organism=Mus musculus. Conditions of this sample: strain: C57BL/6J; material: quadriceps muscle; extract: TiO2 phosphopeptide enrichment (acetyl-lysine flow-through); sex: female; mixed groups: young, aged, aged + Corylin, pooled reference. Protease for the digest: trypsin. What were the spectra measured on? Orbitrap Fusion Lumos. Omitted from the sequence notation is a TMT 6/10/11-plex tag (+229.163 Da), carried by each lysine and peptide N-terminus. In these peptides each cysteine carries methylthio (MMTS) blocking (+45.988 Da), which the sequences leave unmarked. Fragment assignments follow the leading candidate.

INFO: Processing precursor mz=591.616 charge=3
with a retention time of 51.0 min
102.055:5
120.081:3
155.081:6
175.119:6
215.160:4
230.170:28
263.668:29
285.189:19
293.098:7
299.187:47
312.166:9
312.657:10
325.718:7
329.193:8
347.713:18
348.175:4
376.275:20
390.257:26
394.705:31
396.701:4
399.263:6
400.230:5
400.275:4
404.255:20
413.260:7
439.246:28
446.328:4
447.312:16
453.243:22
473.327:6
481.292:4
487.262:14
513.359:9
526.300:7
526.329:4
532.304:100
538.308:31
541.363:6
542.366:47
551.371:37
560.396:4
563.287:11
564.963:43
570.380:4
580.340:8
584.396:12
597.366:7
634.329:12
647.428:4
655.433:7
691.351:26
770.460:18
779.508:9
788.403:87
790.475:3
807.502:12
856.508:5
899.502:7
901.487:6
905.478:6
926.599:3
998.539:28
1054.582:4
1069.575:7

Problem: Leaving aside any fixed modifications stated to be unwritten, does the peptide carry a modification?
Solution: Yes; phosphorylation on S3 and phosphorylation on S10.

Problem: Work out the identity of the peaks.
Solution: 175.12 = y1 +R, 329.19 = y3 +PG, 400.23 = y4 +A, 312.66 = b3^2 +RAS[+79.9663], 348.18 = b4^2 +A, 396.70 = b5^2 +P, 905.48 = b6 +L, 453.24 = b6^2, 312.17 = y3-17, 526.33 = b3-98, 263.67 = b3-98^2, 597.37 = b4-98, 299.19 = b4-98^2, 347.71 = b5-98^2, 807.50 = b6-98, 404.26 = b6-98^2, 481.29 = b8-98^2, 120.08 = F immonium, 230.17 = tag ion

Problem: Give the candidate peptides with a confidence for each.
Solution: RAS[+79.9663]APLPGFS[+79.9663]APGR (confidence 90%)